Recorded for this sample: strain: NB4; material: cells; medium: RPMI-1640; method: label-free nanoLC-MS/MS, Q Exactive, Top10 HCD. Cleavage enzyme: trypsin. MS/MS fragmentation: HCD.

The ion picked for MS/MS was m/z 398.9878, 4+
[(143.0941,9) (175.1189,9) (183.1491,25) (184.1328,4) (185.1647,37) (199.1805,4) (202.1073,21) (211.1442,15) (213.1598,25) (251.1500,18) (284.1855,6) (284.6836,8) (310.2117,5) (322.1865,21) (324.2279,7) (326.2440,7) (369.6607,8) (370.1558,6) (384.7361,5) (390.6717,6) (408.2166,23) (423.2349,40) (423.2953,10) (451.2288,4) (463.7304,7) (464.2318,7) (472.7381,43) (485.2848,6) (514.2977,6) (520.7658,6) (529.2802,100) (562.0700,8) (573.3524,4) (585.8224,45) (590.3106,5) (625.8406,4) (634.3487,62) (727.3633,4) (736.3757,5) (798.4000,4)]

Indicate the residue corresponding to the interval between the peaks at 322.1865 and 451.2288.
They sit 129.0423 apart, and that matches glutamate (E) (residue mass 129.0426).

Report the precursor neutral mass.
Subtract 1.00728 from the m/z and multiply the result by 4: 1591.922 Da.

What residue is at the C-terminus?
R, arginine.

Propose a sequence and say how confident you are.
LVIPILEAHREFR - almost certain

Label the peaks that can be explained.
529.2802 y8++ | 634.3487 y10++ | 585.8224 y9++ | 472.7381 y7++ | 423.2349 y10+++ | 185.1647 a2+ | 183.1491 internal IP-CO | 213.1598 b2+ | 408.2166 y6++ | 322.1865 y2+ | 211.1442 internal IP | 423.2953 b4+ | 175.1189 y1+ | 326.2440 b3+ | 464.2318 y7-H2O++ isotope | 463.7304 y7-H2O++ | 324.2279 internal IPI | 520.7658 y8-NH3++ | 310.2117 internal VIP | 727.3633 y5-NH3+ | 451.2288 y3+ | 625.8406 y10-NH3++ | 798.4000 y6-NH3+

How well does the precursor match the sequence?
A theoretical m/z of 398.9872 puts the error at +1.4 ppm.

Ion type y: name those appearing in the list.
y1, y2, y3, y6, y7, y8, y9 and y10.

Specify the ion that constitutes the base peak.
Identity of m/z 529.2802: y8++ - the last 8 residues (LEAHREFR), charge 2+.

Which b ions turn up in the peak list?
b2, b3 and b4.